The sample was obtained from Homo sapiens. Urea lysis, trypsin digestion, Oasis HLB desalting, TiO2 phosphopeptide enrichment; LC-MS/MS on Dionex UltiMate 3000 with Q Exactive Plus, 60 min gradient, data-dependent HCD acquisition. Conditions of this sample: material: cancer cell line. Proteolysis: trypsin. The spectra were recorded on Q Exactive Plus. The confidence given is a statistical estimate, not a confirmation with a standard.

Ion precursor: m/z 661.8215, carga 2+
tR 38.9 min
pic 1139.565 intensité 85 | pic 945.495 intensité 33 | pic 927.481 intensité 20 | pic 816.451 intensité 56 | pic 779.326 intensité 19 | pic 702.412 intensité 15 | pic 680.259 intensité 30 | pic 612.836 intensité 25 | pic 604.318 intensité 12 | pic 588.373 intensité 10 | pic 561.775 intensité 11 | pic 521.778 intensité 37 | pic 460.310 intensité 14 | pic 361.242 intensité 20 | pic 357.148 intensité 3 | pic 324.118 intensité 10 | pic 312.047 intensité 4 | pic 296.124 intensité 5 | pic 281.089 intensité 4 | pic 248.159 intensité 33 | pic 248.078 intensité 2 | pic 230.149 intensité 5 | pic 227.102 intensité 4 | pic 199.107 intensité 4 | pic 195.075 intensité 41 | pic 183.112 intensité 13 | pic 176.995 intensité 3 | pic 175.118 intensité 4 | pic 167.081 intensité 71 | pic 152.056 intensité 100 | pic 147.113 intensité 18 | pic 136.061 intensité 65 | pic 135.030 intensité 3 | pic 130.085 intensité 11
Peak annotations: y(1) +K (147.11); y(2) +T (248.16); y(3) +L (361.24); y(4) +V (460.31); y(5) +Q (588.37); y(6) +N (702.41); y(7) +N (816.45); y(8) +E (945.50); y(9)^2+ +P (521.78); b(2) +LS[Phospho] (281.09); y(1)-17 (130.09); y(2)-18 (230.15); y(8)-18 (927.48); b(2)-98 (183.11); p-98^2+ (612.84); int. NNQ (357.15)
Putative IDs:
1. LS[Phospho]PENNQVLTK (99%)
Mods: phosphorylation on S2 | Elemental formula: C53H92N15O22P | Precursor error: +0.4 ppm | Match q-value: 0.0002 | Organism: Homo sapiens | Observed mass: 1321.628 Da | Order not shown by the fragments: L1-S2